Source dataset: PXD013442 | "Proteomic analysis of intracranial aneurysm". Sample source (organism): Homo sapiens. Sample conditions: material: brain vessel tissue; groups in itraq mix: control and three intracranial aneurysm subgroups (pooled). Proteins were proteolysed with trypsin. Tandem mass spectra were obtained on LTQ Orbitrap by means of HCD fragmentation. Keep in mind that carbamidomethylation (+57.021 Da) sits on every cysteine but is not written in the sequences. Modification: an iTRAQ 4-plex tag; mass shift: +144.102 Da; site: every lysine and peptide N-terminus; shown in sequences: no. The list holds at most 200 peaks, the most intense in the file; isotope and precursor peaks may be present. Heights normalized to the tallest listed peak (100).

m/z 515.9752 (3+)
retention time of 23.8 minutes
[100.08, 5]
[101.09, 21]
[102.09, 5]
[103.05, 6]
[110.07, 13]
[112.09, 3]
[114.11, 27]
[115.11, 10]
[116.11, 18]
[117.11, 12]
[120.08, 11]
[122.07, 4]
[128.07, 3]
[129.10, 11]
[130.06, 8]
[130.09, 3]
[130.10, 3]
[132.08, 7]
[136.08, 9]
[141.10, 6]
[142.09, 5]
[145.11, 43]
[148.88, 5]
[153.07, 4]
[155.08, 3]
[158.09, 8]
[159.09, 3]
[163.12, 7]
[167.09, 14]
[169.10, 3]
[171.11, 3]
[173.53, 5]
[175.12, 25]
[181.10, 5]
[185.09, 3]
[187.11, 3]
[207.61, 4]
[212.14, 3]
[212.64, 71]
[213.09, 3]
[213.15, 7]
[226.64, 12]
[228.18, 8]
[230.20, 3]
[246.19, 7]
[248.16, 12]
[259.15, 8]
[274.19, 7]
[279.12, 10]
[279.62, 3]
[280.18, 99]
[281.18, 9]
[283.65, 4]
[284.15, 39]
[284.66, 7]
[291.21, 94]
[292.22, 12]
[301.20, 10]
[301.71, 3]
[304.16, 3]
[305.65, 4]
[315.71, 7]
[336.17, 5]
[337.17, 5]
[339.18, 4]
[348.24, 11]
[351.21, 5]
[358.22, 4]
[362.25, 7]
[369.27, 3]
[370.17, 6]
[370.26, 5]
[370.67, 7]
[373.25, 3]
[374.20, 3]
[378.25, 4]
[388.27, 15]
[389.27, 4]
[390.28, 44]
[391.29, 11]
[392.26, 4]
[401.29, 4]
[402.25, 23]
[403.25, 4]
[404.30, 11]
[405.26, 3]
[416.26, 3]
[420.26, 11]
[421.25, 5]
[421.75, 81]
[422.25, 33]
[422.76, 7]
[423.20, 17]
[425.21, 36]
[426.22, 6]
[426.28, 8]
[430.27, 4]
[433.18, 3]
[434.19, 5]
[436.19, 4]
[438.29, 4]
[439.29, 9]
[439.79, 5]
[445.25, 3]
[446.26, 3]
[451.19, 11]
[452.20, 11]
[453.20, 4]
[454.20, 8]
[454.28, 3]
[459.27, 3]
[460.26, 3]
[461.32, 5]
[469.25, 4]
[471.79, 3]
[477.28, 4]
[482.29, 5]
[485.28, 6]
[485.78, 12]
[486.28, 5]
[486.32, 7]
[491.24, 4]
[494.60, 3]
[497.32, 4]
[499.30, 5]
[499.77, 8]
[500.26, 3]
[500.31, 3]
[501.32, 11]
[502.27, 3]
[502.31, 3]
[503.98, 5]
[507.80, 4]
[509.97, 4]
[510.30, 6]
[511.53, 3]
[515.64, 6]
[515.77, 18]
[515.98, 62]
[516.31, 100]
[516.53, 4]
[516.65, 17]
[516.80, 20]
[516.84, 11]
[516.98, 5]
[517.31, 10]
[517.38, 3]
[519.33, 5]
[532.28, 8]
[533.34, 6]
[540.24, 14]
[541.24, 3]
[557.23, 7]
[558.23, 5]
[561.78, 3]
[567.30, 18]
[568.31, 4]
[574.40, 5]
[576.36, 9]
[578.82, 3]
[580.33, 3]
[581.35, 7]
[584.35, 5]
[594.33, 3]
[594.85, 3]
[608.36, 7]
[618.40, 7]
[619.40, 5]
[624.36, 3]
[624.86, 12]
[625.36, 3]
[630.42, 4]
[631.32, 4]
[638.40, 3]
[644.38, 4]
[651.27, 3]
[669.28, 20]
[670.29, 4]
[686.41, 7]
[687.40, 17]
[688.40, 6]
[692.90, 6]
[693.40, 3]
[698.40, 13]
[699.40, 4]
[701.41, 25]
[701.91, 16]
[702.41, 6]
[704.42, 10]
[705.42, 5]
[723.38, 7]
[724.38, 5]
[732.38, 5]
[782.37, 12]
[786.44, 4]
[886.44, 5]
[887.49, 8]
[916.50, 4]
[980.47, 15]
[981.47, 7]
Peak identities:
291.21  y1 +K
390.28  y2 +V
576.36  y3 +W
704.42  y4 +Q
916.50  y6 +PD
594.85  y7(2+) +K
644.38  y8(2+) +V
259.15  b1 +N
358.22  b2 +V
630.42  b3 +K
315.71  b3(2+)
421.75  b5(2+) +PD
485.78  b6(2+) +Q
578.82  b7(2+) +W
274.19  y1-NH3
686.41  y4-H2O
687.40  y4-NH3
509.97  precursor-H2O(3+)
510.30  precursor-NH3(3+)
515.98  precursor(3+)
485.28  internal KPD
584.35  internal VKPD
159.09  immonium W
145.11  tag ion
114.11  reporter ion
115.11  reporter ion
116.11  reporter ion
117.11  reporter ion
292.22  y1 M+1
391.29  y2 M+1
422.25  b5(2+) M+1
422.76  b5(2+) M+2
486.28  b6(2+) M+1
516.31  precursor(3+) M+1
688.40  y4-NH3 M+1
705.42  y4 M+1
Proposed peptide: NVKPDQWVK - 99%
Modifications: only the fixed ones; Elemental formula: C63[13C]9H116N17[15N]3O17; Monoisotopic mass: 1544.9040 Da; Explained intensity: 34%; From protein: Puromycin-sensitive aminopeptidase (NPEPPS, P55786); Location: 572-580; Precursor neutral mass: 1544.904 Da